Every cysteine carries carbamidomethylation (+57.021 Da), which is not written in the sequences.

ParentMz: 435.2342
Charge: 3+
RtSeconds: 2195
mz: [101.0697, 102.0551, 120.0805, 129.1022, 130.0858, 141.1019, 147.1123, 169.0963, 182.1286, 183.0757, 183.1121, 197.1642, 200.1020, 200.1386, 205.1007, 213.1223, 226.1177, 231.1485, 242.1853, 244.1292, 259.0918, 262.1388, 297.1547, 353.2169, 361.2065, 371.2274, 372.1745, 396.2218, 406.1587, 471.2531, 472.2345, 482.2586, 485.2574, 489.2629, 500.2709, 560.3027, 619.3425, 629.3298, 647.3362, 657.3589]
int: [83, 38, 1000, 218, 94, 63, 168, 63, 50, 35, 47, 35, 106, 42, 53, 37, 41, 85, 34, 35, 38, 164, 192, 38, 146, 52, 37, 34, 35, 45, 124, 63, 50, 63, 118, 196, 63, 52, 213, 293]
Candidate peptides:
* KLEEFPAQVDK (99%)
PTMs: none; Chemical formula: C59H94N14O19; Calculated monoisotopic mass: 1302.6820 Da; Share of listed intensity explained: 89%; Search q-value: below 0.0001; Protein match: Arginine--tRNA ligase (argS, A0AA87TEW0); Residues the ladder does not order: K1-L2
Peaks accounted for: imm. F at 120.0805, y6 at 657.3589, y1-H2O at 129.1022, b5 at 647.3362, y5 at 560.3027, internal-PAQ at 297.1547, y1 at 147.1123, y2 at 262.1388, y3 at 361.2065, y4-NH3 at 472.2345, b4 at 500.2709, internal-AQ at 200.1020, y1-NH3 at 130.0858, imm. Q at 101.0697, internal-PA at 169.0963, b4-H2O at 482.2586, y4 at 489.2629, internal-PA-CO at 141.1019, a5 at 619.3425, b5-H2O at 629.3298, b3 at 371.2274, y4-H2O at 471.2531, internal-EE at 259.0918, b3-H2O at 353.2169, imm. E at 102.0551, internal-LEE at 372.1745, internal-EEF at 406.1587, y2-H2O at 244.1292, b2 at 242.1853, internal-PAQV at 396.2218

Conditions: Cell pellets lysed in SDS/DTT with heating and sonication, FASP digestion with trypsin, desalted; nanoLC on a 50 cm C18 column with a 90 min gradient; Q Exactive data-dependent top-10 HCD. Sample conditions: material: cell pellet. The protein sample was treated with trypsin for digestion. MS used: Q Exactive.